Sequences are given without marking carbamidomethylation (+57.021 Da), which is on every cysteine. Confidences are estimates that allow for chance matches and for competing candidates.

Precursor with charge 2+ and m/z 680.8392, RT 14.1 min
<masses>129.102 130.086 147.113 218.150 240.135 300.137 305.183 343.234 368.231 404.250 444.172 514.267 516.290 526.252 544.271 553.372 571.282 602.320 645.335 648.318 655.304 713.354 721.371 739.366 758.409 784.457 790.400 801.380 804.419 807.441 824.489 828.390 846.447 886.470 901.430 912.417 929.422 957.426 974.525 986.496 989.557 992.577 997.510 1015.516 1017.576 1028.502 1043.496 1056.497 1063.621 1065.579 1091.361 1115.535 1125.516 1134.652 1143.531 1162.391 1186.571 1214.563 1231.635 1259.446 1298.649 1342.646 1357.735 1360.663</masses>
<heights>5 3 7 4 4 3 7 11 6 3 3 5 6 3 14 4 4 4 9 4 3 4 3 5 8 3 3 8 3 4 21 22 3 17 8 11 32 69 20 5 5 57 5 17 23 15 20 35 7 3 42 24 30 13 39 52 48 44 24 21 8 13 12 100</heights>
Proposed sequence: [+27.9949]-ETQGLRDEVSAK
Confidence: medium
Competing matches: ET[+27.9949]QGLRDEVSAK [very low]
From protein: Uncharacterized protein (CHLRE_10g452450v5, A0A2K3DB95); Residues: 454-465; Taxon: Chlamydomonas reinhardtii; Measured neutral mass: 1359.664 Da
Assigned peaks under the best match: 147.113 y1; 218.150 y2; 305.183 y3; 404.250 y4; 648.318 y6; 804.419 y7; 974.525 y9; 602.320 y11++; 444.172 b4; 713.354 b6; 828.390 b7; 957.426 b8; 1056.497 b9; 1143.531 b10; 1214.563 b11; 129.102 y1-H2O; 130.086 y1-NH3; 1125.516 b10-H2O; 1028.502 a9; 1115.535 a10; 1186.571 a11; 1360.663 precursor

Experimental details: This one is from Chlamydomonas reinhardtii. The protein sample was treated with trypsin for digestion. Mass spectrometer: Q Exactive HF.